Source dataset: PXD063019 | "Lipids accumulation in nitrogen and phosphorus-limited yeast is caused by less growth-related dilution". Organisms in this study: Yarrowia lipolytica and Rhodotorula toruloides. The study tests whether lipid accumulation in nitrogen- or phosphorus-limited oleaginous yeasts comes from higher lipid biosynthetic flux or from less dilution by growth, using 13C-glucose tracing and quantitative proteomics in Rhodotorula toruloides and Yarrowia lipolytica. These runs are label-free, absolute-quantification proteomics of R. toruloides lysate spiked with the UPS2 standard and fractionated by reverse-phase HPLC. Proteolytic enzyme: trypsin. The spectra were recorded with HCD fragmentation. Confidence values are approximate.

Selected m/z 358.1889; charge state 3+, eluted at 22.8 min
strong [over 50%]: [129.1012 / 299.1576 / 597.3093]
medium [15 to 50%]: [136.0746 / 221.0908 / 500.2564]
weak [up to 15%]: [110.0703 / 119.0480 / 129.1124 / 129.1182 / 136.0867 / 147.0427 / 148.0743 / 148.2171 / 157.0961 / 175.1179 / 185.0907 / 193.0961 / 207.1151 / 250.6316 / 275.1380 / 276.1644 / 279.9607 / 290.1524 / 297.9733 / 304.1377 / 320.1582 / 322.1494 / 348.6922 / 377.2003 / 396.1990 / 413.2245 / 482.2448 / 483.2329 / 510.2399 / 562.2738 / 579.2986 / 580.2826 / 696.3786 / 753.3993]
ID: GVYGVPSHTR
Confidence in the match: 99%
Precursor mass error: -1.2 ppm
Bonds covered: 8 of 9
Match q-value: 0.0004
Order not fixed by the main ion series: G1-V2
Peak identities:
  110.0703 imm. H
  129.1012 a2
  129.1124 imm. R
  136.0746 imm. Y
  157.0961 b2
  175.1179 y1
  185.0907 int PS
  193.0961 int YG-CO
  207.1151 y3++
  221.0908 int YG
  250.6316 y4++
  276.1644 y2
  290.1524 y5-H2O++
  299.1576 y5++
  304.1377 int PSH-H2O
  320.1582 b3
  322.1494 int PSH
  348.6922 y6++
  377.2003 y7++
  396.1990 y3-NH3
  413.2245 y3
  482.2448 y4-H2O
  483.2329 y4-NH3
  500.2564 y4
  579.2986 y5-H2O
  580.2826 y5-NH3
  597.3093 y5
  696.3786 y6
  753.3993 y7